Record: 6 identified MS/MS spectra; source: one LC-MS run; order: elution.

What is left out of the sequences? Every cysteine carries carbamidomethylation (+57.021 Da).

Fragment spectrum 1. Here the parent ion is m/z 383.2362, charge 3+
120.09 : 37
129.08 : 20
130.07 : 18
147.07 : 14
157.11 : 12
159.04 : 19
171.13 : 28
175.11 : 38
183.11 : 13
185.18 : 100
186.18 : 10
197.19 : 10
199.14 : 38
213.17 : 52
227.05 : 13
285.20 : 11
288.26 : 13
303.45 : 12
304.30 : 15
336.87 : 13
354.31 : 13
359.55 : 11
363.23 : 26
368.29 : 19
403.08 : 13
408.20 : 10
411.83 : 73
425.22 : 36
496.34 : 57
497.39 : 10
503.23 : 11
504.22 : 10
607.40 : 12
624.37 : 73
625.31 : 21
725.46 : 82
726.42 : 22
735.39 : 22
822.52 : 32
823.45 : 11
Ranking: {"VLIPTQAHIR": "99%"}
Calculated mass: 1146.6873 Da
What each peak is: y1-H2O = 157.11 | y1 = 175.11 | a2 = 185.18 | b2 = 213.17 | y2 = 288.26 | y6 2+ = 363.23 | y3-NH3 = 408.20 | y7 2+ = 411.83 | y3 = 425.22 | y4 = 496.34 | y4 isotope = 497.39 | y5 = 624.37 | y5 isotope = 625.31 | y6 = 725.46 | y6 isotope = 726.42 | y7 = 822.52 | y7 isotope = 823.45

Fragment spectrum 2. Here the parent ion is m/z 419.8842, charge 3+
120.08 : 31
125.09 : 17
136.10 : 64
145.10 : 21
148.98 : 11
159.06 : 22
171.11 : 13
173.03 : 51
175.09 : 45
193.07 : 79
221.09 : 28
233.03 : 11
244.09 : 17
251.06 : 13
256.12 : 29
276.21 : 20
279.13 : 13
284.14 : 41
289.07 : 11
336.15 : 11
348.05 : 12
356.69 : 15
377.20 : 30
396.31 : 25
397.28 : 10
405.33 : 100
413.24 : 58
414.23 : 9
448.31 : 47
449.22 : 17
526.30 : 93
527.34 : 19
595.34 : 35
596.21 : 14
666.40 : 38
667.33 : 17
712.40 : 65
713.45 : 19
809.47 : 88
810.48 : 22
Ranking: {"IGYDPWLHTR": "99%"}
Calculated mass: 1256.6302 Da
What each peak is: imm. Y = 136.10 | imm. W = 159.06 | b2 = 171.11 | y1 = 175.09 | y2 = 276.21 | y5 2+ = 356.69 | y6-H2O 2+ or y3-NH3 = 396.31 | y6 2+ = 405.33 | y3 = 413.24 | y3 isotope = 414.23 | y4 = 526.30 | y4 isotope = 527.34 | y5 = 712.40 | y5 isotope = 713.45 | y6 = 809.47 | y6 isotope = 810.48

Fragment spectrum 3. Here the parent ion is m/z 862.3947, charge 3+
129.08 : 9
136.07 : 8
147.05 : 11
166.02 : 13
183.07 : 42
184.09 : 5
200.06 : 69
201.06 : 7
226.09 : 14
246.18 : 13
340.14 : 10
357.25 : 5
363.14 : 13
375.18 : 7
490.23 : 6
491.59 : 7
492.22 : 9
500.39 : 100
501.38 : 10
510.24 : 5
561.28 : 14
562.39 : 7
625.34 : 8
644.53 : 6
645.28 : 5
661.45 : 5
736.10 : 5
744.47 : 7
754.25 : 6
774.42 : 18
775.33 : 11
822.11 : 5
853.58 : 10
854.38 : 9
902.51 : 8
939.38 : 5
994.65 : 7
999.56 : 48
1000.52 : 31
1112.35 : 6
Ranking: {"AQYSMQFSHYDEVPQNVADEVK": "99%"}
Calculated mass: 2584.1540 Da
What each peak is: y1-H2O = 129.08 | imm. Y = 136.07 | y1 = 147.05 | b2-NH3 = 183.07 | b2 = 200.06 | b4 2+ = 226.09 | y2 = 246.18 | y3-H2O = 357.25 | b3 = 363.14 | y3 = 375.18 | y4 = 490.23 | y9 2+ = 500.39 | y5 = 561.28 | y7 = 774.42 | y7 isotope = 775.33 | y14 2+ = 822.11 | y8 = 902.51 | y9 = 999.56 | y9 isotope = 1000.52

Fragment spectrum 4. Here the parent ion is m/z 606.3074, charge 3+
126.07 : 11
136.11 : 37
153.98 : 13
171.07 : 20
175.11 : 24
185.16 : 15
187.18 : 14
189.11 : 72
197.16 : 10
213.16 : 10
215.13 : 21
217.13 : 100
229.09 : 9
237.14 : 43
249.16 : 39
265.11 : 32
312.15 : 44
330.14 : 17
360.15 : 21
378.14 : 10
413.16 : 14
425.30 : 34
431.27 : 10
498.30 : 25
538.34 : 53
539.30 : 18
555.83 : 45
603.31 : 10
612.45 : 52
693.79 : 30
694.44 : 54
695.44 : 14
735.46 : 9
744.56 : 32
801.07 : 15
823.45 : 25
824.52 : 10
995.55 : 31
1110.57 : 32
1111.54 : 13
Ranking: {"SELTYIDGDEGVLLHR": "99%"}
Calculated mass: 1815.9003 Da
What each peak is: imm. Y = 136.11 | y1 = 175.11 | a2 = 189.11 | y3 2+ = 213.16 | b2 = 217.13 | y2 = 312.15 | b3 = 330.14 | b4-H2O = 413.16 | y3 = 425.30 | b4 or b8-H2O 2+ = 431.27 | y9 2+ = 498.30 | y4 = 538.34 | y4 isotope = 539.30 | y10 2+ = 555.83 | y11-H2O 2+ = 603.31 | y11 2+ = 612.45 | y12 2+ = 693.79 | y6 = 694.44 | y6 isotope = 695.44 | y13-H2O 2+ = 735.46 | y13 2+ = 744.56 | y14 2+ = 801.07 | y7 = 823.45 | y7 isotope = 824.52 | y9 = 995.55 | y10 = 1110.57 | y10 isotope = 1111.54

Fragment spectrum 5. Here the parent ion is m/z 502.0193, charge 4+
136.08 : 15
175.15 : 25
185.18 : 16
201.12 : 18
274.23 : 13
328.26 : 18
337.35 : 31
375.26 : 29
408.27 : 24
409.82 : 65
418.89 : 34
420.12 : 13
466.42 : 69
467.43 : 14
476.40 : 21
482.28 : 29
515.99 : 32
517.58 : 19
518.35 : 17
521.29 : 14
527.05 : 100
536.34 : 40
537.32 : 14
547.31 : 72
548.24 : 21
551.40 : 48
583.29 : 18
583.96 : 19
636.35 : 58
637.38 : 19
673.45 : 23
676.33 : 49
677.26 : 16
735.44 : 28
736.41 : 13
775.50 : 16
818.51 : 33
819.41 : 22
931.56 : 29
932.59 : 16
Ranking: {"HHYLPLGLVAEVEGDTVR": "99%"}
Calculated mass: 2004.0429 Da
What each peak is: imm. Y = 136.08 | y1 = 175.15 | y2 = 274.23 | y3 = 375.26 | b7 2+ = 409.82 | b8 2+ = 466.42 | b9 2+ = 515.99 | y5 = 547.31 | y5 isotope = 548.24 | b10 2+ or b4 = 551.40 | y6 = 676.33 | y6 isotope = 677.26 | y7 = 775.50 | b7 = 818.51 | b7 isotope = 819.41 | b8 = 931.56 | b8 isotope = 932.59

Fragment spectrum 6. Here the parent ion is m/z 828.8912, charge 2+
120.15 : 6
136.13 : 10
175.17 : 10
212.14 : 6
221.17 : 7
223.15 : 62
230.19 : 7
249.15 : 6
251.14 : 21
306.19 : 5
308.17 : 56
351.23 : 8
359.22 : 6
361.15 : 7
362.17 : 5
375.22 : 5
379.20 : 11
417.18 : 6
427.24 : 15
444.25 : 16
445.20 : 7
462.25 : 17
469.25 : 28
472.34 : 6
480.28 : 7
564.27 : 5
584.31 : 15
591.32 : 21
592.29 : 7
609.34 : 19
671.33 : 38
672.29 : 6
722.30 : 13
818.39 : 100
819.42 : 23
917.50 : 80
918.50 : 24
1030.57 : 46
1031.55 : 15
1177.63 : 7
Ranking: {"SYGATFLVFSDYMR": "99%"}
Calculated mass: 1655.7654 Da
What each peak is: imm. F = 120.15 | imm. Y = 136.13 | y1 = 175.17 | a2 = 223.15 | b2 = 251.14 | y2 = 306.19 | b3 = 308.17 | a4 = 351.23 | b4-H2O = 361.15 | b4 = 379.20 | b5-H2O = 462.25 | y3 = 469.25 | b5 = 480.28 | y4 = 584.31 | b6-H2O = 609.34 | y5 = 671.33 | y5 isotope = 672.29 | b7-H2O = 722.30 | y6 = 818.39 | y6 isotope = 819.42 | y7 = 917.50 | y7 isotope = 918.50 | y8 = 1030.57 | y8 isotope = 1031.55 | y9 = 1177.63

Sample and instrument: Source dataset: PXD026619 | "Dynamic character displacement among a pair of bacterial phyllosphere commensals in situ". Species in the dataset: Rhizobium sp. Leaf68 and Sphingomonas sp. Leaf257. Cell pellets lysed in urea with sonication, reduced, alkylated, trypsin digested, C18 desalted; analysed by nanoUPLC on Orbitrap Fusion Tribrid, 3% ACN/0.1% FA resolubilization. Digestion of the proteins employed trypsin. Acquisition: HCD on Orbitrap Fusion. Fragments were measured at unit resolution, so match them within 0.5 m/z.